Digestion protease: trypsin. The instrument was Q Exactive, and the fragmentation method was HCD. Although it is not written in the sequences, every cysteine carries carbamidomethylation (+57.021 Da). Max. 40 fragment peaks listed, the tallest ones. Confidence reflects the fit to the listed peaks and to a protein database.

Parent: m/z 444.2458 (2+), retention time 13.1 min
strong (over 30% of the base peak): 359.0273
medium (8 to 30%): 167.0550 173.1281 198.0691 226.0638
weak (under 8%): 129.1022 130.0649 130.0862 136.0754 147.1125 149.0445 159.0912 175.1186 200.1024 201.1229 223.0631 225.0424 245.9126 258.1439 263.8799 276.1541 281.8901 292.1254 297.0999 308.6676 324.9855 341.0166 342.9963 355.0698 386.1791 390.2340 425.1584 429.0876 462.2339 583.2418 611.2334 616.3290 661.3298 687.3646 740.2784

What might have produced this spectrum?
SLAPETAAK, very high, 99%

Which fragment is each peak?
147.11 y1, 390.23 y4, 616.33 y6, 308.67 y6 2+, 687.36 y7, 201.12 b2, 129.10 y1-H2O, 130.09 y1-NH3, 173.13 a2

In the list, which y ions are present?
y1, y4, y6 and y7.

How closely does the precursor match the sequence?
We calculate m/z 444.2453, so the error is +1.2 ppm.